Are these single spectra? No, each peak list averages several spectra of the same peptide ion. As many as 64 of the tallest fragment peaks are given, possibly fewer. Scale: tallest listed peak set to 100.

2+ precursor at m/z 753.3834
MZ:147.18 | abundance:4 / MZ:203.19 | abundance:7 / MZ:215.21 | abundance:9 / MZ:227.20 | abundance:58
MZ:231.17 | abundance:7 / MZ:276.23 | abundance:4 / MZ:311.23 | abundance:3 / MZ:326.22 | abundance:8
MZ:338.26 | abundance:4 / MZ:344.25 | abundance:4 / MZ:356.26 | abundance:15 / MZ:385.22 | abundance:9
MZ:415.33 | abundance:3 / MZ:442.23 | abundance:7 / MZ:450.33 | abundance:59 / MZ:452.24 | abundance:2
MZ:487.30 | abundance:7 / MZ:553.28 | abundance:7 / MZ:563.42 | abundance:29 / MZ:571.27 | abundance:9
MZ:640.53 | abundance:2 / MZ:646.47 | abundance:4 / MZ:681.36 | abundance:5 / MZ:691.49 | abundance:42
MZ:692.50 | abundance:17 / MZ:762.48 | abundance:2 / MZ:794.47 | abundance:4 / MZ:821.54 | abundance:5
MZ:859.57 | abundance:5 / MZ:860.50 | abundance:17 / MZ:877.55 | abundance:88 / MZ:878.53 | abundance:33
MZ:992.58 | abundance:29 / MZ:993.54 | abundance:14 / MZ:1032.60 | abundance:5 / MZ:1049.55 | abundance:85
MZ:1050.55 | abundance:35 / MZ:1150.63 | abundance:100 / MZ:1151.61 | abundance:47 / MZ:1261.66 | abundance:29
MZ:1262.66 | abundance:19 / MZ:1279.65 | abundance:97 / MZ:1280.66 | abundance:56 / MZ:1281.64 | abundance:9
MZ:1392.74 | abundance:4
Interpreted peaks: 450.33 [y3 +FQR] | 563.42 [y4 +I] | 691.49 [y5 +Q] | 877.55 [y7 +GE] | 992.58 [y8 +D] | 1049.55 [y9 +G] | 1150.63 [y10 +T] | 1279.65 [y11 +E] | 640.53 [y11++] | 1392.74 [y12 +I] | 227.20 [b2 +LI] | 356.26 [b3 +E] | 859.57 [y7-H2O] | 860.50 [y7-NH3] | 1032.60 [y9-NH3] | 1261.66 [y11-H2O] | 338.26 [b3-H2O] | 692.50 [y5 isotope] | 878.53 [y7 isotope] | 993.54 [y8 isotope] | 1050.55 [y9 isotope] | 1151.61 [y10 isotope] | 1280.66 [y11 isotope]
Call: LIETGDGEQIFQR, 0.99
Chemical formula: C65H104N18O23
Intensity explained: 86%
Stretches of unproven order: G7-E8, F11-R13

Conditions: The sample derives from Zea mays. Fragmentation | HCD. The fragment scans are low resolution (about ±0.5 m/z).